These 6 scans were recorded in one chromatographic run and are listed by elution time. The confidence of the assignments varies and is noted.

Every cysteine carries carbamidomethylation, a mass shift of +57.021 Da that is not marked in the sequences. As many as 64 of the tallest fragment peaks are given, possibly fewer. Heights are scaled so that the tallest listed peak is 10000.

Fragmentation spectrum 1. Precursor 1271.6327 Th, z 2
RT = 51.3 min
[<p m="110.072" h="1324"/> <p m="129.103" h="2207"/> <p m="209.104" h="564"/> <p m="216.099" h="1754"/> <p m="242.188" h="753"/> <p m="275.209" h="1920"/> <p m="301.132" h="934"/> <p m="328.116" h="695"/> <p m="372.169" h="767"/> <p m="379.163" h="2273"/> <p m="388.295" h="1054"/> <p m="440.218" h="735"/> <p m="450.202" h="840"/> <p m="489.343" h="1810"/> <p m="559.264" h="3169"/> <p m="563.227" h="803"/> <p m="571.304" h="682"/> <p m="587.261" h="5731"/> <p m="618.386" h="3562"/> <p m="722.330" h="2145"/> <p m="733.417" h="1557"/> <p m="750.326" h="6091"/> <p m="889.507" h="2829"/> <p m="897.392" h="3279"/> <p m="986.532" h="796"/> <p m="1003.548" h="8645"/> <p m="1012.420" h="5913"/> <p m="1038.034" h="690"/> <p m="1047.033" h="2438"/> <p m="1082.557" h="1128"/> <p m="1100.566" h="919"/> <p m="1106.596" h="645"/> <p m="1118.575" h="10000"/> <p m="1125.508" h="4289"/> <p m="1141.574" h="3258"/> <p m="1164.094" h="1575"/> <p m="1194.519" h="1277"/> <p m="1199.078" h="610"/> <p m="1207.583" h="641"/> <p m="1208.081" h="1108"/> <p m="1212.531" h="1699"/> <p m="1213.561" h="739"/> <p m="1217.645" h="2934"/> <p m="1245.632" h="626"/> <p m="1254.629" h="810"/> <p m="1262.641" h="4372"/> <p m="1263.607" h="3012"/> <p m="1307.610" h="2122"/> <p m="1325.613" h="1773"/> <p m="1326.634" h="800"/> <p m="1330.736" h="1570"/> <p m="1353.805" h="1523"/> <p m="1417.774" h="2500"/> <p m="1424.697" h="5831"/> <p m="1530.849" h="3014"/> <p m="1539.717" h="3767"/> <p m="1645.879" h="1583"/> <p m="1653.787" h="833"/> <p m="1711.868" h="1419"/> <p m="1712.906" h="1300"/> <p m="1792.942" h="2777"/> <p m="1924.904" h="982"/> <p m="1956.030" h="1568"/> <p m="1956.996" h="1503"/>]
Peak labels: {"imm. H": 110.072, "y_1-H2O": 129.103, "int. AH": 209.104, "b_2": 216.099, "int. LK": 242.188, "y_2": 275.209, "int. HY": 301.132, "int. YAH": 372.169, "b_3": 379.163, "y_3": 388.295, "b_4": 450.202, "y_4": 489.343, "a_5": 559.264, "int. HYFD": 563.227, "b_5": 587.261, "y_5": 618.386, "a_6": 722.330, "y_6": 733.417, "b_6": 750.326, "y_8": 889.507, "b_7": 897.392, "y_9-NH3": 986.532, "y_9": 1003.548, "b_8": 1012.420, "y_18-H2O++": 1038.034, "y_18++": 1047.033, "y_19++": 1082.557, "y_10-H2O": 1100.566, "y_10": 1118.575, "b_9": 1125.508, "y_20++": 1164.094, "b_10-H2O": 1194.519, "b_10": 1212.531, "y_11": 1217.645, "precursor-H2O++": 1262.641, "b_11-H2O": 1307.610, "b_11": 1325.613, "y_12": 1330.736, "y_13": 1417.774, "b_12": 1424.697, "y_14": 1530.849, "b_13": 1539.717, "y_15": 1645.879, "b_14": 1653.787, "y_16": 1792.942, "b_17": 1924.904, "y_17": 1956.030}
Sequences that fit:
- SQYAHYFDLSLVN(+0.98)NGVDETLKK	95%
Precursor error: +4.8 ppm
From protein: 55 kDa erythrocyte membrane protein (MPP1, Q00013)
Position in protein: 424-445

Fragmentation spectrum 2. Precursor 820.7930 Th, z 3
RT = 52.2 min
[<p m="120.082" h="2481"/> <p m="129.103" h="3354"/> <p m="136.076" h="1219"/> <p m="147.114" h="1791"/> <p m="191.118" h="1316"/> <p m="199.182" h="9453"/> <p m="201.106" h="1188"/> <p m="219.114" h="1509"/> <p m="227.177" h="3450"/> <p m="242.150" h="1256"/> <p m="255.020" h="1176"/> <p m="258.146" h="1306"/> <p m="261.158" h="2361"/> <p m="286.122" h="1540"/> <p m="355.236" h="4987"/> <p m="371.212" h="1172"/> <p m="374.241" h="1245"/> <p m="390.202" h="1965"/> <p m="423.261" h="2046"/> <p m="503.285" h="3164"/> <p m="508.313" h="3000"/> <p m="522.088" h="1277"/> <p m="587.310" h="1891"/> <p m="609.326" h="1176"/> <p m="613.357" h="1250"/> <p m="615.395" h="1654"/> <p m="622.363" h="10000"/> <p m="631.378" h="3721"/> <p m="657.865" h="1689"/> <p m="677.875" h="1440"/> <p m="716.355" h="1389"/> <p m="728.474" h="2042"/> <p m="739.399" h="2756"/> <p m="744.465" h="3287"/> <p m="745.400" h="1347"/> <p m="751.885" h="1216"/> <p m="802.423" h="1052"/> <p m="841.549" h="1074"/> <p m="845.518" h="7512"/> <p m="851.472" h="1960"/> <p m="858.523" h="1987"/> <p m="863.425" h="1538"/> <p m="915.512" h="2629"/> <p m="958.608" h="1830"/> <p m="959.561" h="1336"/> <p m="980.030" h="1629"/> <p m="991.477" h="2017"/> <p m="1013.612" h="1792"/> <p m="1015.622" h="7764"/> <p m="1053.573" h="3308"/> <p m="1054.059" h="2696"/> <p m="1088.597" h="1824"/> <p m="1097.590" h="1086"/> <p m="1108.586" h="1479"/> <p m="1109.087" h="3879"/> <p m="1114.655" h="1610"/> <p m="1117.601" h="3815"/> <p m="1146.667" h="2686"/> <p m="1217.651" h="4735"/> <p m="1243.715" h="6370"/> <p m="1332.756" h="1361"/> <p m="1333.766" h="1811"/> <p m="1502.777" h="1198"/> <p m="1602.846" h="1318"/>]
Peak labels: {"imm. F": 120.082, "y_1-H2O": 129.103, "y_1": 147.114, "a_2": 199.182, "b_2": 227.177, "int. IQ": 242.150, "y_2-H2O": 258.146, "int. PMG": 286.122, "b_3": 355.236, "y_3": 390.202, "y_7++": 423.261, "y_4": 503.285, "y_9++": 508.313, "b_10++": 609.326, "y_11-H2O++": 613.357, "y_11++": 622.363, "y_5": 631.378, "b_11++": 657.865, "y_12-H2O++": 677.875, "y_6": 744.465, "y_19+++": 745.400, "b_13++": 751.885, "y_7": 845.518, "y_15++": 851.472, "b_7": 858.523, "y_16++": 915.512, "y_8": 958.608, "b_8": 959.561, "y_17++": 980.030, "y_9": 1015.622, "y_18++": 1053.573, "b_9": 1088.597, "y_19-H2O++": 1108.586, "y_19-NH3++": 1109.087, "y_19++": 1117.601, "y_10": 1146.667, "b_10": 1217.651, "y_11": 1243.715, "b_13": 1502.777, "y_14": 1602.846}
Sequences that fit:
- LIQFEKVTEEPMGITLKLNEK	99%
Precursor error: +9.2 ppm
From protein: 55 kDa erythrocyte membrane protein (MPP1, Q00013)
Position in protein: 71-91

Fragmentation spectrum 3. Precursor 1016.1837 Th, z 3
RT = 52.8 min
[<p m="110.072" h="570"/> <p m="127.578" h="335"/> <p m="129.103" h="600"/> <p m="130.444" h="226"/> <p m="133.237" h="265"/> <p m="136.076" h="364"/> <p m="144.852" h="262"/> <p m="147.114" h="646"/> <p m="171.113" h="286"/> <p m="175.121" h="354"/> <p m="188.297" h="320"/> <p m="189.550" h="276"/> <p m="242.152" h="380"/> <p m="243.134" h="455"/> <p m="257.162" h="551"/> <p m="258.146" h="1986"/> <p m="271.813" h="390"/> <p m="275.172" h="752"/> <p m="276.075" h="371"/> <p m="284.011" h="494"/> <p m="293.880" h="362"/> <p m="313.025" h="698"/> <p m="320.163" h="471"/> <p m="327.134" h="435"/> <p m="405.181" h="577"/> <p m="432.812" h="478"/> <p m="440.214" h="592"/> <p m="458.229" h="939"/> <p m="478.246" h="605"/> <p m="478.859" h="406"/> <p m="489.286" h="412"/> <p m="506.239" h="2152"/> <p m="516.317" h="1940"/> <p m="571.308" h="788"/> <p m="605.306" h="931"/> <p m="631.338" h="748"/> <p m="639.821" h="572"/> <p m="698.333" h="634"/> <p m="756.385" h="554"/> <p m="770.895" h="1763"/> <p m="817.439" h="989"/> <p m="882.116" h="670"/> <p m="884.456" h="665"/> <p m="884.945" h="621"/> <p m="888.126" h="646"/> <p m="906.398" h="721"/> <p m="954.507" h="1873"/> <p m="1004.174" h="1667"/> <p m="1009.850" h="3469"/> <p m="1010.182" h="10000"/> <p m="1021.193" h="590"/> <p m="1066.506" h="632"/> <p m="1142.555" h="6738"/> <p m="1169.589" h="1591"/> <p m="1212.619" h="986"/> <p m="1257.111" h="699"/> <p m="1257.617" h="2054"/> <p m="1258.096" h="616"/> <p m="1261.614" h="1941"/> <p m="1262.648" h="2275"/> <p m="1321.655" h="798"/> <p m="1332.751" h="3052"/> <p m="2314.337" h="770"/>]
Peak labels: {"imm. H": 110.072, "y_1-H2O": 129.103, "y_1": 147.114, "int. QL": 242.152, "int. EI": 243.134, "y_2-H2O": 257.162, "y_2-NH3": 258.146, "y_2": 275.172, "b_5-NH3": 506.239, "y_4": 516.317, "b_6-NH3": 605.306, "y_5": 631.338, "b_12++": 639.821, "y_14++": 770.895, "y_7": 817.439, "y_16++": 884.945, "b_9-NH3": 906.398, "y_8": 954.507, "precursor-H2O+++": 1010.182, "y_10": 1169.589, "b_24-H2O++": 1257.111, "b_24-H2O++ iso1": 1257.617, "b_12-NH3": 1261.614, "y_23++": 1262.648}
Sequences that fit:
- QGSLHVGDEILEIN(+0.98)GTNVTNHSVDQLQK	75%
- Q(+0.98)GSLHVGDEILEINGTNVTNHSVDQLQK	5%
- QGSLHVGDEILEINGTNVTNHSVDQLQK with an M+1 precursor	5%
From protein: 55 kDa erythrocyte membrane protein (MPP1, Q00013)
Position in protein: 108-135

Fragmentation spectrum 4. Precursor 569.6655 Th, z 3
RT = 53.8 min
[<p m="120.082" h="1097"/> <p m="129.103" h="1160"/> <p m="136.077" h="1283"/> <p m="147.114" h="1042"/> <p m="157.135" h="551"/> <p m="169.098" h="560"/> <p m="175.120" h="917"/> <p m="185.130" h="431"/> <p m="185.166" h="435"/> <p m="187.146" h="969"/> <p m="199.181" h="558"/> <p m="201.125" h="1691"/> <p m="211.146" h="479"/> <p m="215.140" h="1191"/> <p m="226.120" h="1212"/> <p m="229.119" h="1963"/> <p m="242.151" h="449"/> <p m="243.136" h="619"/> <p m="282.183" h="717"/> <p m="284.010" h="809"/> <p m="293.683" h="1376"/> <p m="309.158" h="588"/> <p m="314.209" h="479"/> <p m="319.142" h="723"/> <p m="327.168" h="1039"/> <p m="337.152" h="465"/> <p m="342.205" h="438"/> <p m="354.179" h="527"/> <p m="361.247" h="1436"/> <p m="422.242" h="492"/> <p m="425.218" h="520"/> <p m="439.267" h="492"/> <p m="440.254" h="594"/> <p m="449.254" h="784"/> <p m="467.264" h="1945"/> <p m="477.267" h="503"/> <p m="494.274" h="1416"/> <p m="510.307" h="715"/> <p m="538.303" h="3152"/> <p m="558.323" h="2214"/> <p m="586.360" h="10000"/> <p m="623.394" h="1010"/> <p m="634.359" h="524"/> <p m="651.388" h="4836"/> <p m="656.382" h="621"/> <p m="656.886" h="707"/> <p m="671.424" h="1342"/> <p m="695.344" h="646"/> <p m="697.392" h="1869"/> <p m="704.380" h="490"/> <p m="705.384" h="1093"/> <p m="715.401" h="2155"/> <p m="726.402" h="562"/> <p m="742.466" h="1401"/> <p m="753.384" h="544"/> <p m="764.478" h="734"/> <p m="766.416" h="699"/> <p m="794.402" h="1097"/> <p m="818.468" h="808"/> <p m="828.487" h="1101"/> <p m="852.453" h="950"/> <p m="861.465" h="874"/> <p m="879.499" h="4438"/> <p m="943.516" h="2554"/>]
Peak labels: {"y_1-H2O": 129.103, "y_1": 147.114, "int. IA-CO": 157.135, "int. IA": 185.130, "int. TL-CO": 187.146, "int. LD-CO": 201.125, "int. TL": 215.140, "int. PQ": 226.120, "int. LD": 229.119, "int. IE": 243.136, "y_5++": 293.683, "int. PQT-H2O": 309.158, "int. PQT": 327.168, "b_3-NH3": 337.152, "int. ILD": 342.205, "b_3": 354.179, "y_3": 361.247, "a_4": 439.267, "b_8++": 440.254, "b_4-H2O": 449.254, "b_4": 467.264, "a_5": 510.307, "b_5": 538.303, "y_5": 586.360, "a_6": 623.394, "b_6-NH3": 634.359, "b_6": 651.388, "y_6-H2O": 697.392, "y_6": 715.401, "b_7": 764.478, "y_7": 828.487, "b_8": 879.499, "y_8": 943.516}
Sequences that fit:
- (-17.03)-QNKIAILDIEPQTLK	99%
Precursor error: +7.7 ppm
From protein: 55 kDa erythrocyte membrane protein (MPP1, Q00013)
Position in protein: 372-386

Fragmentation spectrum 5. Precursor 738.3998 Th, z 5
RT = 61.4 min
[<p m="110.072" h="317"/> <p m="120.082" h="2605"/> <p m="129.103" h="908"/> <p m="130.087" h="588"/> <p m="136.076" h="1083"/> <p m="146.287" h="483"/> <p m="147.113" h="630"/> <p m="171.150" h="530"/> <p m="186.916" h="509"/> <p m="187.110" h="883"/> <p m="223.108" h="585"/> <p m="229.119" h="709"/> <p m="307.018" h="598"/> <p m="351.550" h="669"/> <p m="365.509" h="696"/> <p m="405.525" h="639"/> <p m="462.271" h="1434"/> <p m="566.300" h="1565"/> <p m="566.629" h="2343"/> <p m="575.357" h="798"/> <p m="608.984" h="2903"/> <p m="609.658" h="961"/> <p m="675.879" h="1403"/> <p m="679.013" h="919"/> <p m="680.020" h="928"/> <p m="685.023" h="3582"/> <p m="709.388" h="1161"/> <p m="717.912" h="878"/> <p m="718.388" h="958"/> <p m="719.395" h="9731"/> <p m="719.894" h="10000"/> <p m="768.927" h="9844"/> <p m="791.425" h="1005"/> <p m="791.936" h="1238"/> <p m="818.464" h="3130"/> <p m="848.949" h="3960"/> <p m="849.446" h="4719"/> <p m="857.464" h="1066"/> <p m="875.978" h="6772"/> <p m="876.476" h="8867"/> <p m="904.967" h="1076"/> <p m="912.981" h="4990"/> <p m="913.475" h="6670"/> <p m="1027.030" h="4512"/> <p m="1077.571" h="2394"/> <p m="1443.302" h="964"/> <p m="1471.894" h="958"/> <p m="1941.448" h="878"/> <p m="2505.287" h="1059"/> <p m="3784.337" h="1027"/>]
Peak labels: {"imm. H": 110.072, "imm. F": 120.082, "y_1-H2O": 129.103, "y_1-NH3": 130.087, "imm. Y": 136.076, "y_1": 147.113, "int. VS": 187.110, "int. LD": 229.119, "y_4": 462.271, "b_14+++": 566.300, "y_5": 575.357, "b_15+++": 608.984, "y_11++": 675.879, "b_17+++": 685.023, "b_12-NH3++": 709.388, "y_12++": 719.395, "y_12++ iso1": 719.894, "y_13++": 768.927, "b_13++": 791.425, "y_14++": 818.464, "b_14++": 848.949, "b_14++ iso1": 849.446, "y_15++": 875.978, "y_15++ iso1": 876.476, "b_15++": 912.981, "b_15++ iso1": 913.475, "b_17++": 1027.030}
Sequences that fit:
- YKDKYLAKHSSIFDQLDVVSYEEVVRLPAFK	90%
Precursor error: +7.5 ppm
From protein: 55 kDa erythrocyte membrane protein (MPP1, Q00013)
Position in protein: 251-281

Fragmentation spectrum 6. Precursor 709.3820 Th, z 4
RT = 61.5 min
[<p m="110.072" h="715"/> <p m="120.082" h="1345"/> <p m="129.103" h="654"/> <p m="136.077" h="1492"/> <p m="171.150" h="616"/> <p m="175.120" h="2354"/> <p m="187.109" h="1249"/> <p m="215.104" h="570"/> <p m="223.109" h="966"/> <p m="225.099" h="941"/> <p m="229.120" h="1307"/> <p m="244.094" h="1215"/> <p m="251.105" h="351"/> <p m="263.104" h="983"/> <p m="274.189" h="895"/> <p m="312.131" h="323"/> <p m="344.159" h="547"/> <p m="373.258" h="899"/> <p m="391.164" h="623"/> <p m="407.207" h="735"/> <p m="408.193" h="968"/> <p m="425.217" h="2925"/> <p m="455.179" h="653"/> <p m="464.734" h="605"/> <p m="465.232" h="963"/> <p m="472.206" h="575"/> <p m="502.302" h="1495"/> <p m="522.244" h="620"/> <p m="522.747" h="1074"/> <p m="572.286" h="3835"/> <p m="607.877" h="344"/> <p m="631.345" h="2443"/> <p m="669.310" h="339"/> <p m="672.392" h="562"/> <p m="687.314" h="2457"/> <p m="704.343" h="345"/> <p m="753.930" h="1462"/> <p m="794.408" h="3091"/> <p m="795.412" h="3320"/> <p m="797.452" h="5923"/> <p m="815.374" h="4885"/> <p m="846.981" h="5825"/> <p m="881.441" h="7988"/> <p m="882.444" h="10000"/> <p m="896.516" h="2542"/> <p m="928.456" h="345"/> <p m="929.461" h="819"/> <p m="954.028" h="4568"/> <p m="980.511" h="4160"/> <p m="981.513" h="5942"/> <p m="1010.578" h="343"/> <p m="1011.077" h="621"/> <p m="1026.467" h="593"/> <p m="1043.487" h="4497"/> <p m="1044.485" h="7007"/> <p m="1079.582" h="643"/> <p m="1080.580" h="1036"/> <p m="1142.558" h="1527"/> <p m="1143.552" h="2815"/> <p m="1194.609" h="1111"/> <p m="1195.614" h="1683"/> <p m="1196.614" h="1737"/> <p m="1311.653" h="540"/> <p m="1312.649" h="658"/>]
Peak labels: {"imm. H": 110.072, "imm. F": 120.082, "imm. Y": 136.077, "y_1": 175.120, "int. VS": 187.109, "int. DV": 215.104, "int. SY-CO": 223.109, "b_2": 225.099, "int. LD": 229.120, "int. DQ": 244.094, "int. SY": 251.105, "int. FD": 263.104, "b_3": 312.131, "b_6++": 344.159, "int. FDQ": 391.164, "b_4-H2O": 407.207, "b_7++": 408.193, "b_4": 425.217, "b_8++": 464.734, "int. DQLD": 472.206, "b_9++": 522.244, "b_5": 572.286, "y_10++": 607.877, "b_6-H2O": 669.310, "y_11++": 672.392, "b_6": 687.314, "y_12++": 753.930, "y_13++": 797.452, "b_7": 815.374, "y_14++": 846.981, "y_15++": 896.516, "b_8": 928.456, "y_16++": 954.028, "y_17++": 1010.578, "y_17++ iso1": 1011.077, "b_9-NH3": 1026.467, "b_9": 1043.487, "b_10": 1142.558}
Sequences that fit:
- HSSIFDQLDVVSYEEVVRLPAFKR	99%
Precursor error: +8.0 ppm
From protein: 55 kDa erythrocyte membrane protein (MPP1, Q00013)
Position in protein: 259-282

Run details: Derived from Homo sapiens. enzyme=trypsin. Fragmentation was carried out by HCD.